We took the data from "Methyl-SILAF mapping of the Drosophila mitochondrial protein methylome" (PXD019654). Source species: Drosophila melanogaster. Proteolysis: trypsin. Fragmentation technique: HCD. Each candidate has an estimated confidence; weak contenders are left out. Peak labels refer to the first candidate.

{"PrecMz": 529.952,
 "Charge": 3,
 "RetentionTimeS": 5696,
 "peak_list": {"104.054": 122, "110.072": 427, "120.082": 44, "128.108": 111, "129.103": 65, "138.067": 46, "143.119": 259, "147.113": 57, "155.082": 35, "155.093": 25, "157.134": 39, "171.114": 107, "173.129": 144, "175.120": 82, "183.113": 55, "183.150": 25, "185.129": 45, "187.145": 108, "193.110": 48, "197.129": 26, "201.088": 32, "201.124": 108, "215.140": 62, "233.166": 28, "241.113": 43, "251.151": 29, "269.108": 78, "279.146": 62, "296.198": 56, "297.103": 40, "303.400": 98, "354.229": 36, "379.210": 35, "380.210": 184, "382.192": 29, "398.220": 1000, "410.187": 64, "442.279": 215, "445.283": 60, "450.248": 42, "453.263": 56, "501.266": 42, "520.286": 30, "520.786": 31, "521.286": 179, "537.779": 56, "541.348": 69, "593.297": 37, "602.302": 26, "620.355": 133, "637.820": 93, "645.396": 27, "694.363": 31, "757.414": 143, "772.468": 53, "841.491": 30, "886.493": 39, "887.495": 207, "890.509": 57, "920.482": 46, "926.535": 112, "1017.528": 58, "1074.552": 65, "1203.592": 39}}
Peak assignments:
y1: 175.120
y3: 450.248
y4: 521.286
y5: 620.355
y6: 757.414
y6^2+: 379.210
y7: 920.482
y8: 1017.528
y9: 1074.552
y9^2+: 537.779
y10: 1203.592
y10^2+: 602.302
y11^2+: 637.820
y12^2+: 694.363
b2: 201.124
y10-18^2+: 593.297
b2-18: 183.113
b3-18: 296.198
a2: 173.129
H immonium: 110.072
F immonium: 120.082
ID: VTLAEGPYHVAQFR
Estimated confidence: 99%
Alternatives: none
Elemental formula: C73H110N20O20
Theoretical neutral mass: 1586.8205 Da
Cleavages seen: 11 of 13
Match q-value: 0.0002